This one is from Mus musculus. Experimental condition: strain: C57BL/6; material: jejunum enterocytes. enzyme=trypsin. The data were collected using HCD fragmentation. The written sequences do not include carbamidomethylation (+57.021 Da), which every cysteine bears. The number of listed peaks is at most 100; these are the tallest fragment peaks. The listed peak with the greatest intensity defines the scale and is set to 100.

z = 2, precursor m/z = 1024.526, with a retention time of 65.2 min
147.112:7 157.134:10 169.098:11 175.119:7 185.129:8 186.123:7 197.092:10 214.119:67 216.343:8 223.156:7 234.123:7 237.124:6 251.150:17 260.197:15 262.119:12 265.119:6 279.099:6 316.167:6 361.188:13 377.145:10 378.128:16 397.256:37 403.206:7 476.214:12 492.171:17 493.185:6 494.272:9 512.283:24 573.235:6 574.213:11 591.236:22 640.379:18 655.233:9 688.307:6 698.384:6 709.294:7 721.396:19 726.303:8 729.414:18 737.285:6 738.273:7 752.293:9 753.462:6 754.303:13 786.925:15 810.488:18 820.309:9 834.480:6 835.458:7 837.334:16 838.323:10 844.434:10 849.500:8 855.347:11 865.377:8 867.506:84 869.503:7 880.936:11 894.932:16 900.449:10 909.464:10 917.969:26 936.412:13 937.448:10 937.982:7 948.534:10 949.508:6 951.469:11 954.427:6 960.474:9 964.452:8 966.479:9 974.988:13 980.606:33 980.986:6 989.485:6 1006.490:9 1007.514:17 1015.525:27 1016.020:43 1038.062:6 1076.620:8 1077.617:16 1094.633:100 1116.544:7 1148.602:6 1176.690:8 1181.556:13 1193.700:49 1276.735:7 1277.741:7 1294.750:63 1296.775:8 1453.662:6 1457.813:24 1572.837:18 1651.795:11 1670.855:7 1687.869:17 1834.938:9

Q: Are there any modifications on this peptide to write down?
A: Modifications to report: none.

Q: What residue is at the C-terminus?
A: K, lysine.

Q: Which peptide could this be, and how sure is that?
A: VNFDDYTVNLGGLKDHIK
Confidence in the match: secure, 99%

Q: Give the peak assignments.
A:
147.11,y1
186.12,a2
197.09,b2-NH3
214.12,b2
223.16,internal HI-CO
234.12,internal NF-CO
237.12,internal YT-CO
251.15,internal HI
260.20,y2
262.12,internal NF
265.12,internal YT
279.10,internal DY
361.19,b3
377.15,internal NFD
378.13,internal FDD
397.26,y3
476.21,b4
492.17,internal NFDD
494.27,y4-H2O
512.28,y4
573.24,b5-H2O
574.21,b5-NH3
591.24,b5
640.38,y5
729.41,y13^2
737.29,b6-NH3
753.46,y6
754.30,b6
786.93,y14^2
810.49,y7
837.33,b7-H2O
838.32,b7-NH3
844.43,y15^2
849.50,y8-H2O
855.35,b7
867.51,y8
894.93,b16^2
909.46,y16-NH3^2
917.97,y16^2
936.41,b8-H2O
951.47,b17^2
954.43,b8
966.48,y17-NH3^2
974.99,y17^2
1015.53,precursor-H2O^2
1016.02,precursor-NH3^2
1076.62,y10-H2O
1077.62,y10-NH3
1094.63,y10
1181.56,b10
1193.70,y11
1276.74,y12-H2O
1277.74,y12-H2O M+1
1294.75,y12
1457.81,y13
1572.84,y14
1651.80,b15
1670.86,y15-NH3
1687.87,y15
1834.94,y16

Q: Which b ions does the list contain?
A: b2, b3, b4, b5, b6, b7, b8, b10, b15, b16 and b17.